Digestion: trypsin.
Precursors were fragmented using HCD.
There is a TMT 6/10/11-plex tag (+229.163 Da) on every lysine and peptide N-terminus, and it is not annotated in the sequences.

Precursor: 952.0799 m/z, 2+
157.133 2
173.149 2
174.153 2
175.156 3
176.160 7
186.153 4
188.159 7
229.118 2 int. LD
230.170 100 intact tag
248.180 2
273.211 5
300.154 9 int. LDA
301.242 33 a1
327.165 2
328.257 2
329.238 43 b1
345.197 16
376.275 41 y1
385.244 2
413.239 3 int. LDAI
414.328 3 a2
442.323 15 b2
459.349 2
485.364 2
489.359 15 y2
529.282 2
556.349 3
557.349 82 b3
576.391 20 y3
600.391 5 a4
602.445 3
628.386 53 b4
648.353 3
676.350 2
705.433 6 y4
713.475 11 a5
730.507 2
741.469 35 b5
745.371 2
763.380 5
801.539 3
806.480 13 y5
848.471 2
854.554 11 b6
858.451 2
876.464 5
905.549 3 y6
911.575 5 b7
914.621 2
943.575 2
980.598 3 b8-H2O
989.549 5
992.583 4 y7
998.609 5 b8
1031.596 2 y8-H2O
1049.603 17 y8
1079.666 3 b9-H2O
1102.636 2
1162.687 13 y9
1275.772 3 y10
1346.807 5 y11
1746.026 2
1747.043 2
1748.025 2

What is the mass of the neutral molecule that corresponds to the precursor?
Multiplying (m/z − 1.00728) by 2 gives a neutral mass of 1902.145 Da.

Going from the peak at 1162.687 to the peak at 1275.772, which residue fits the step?
Difference 113.085, in line with leucine or isoleucine (L/I) (residue mass 113.084).

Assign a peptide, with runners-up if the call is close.
VLDAIIGSVTESLK
Match confidence: 0.90

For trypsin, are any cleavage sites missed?
Missed cleavages: none.

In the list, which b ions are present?
b1, b2, b3, b4, b5, b6, b7 and b8.

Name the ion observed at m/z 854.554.
That peak, m/z 854.554, is b6: the first 6 residues (VLDAII), charge 1+.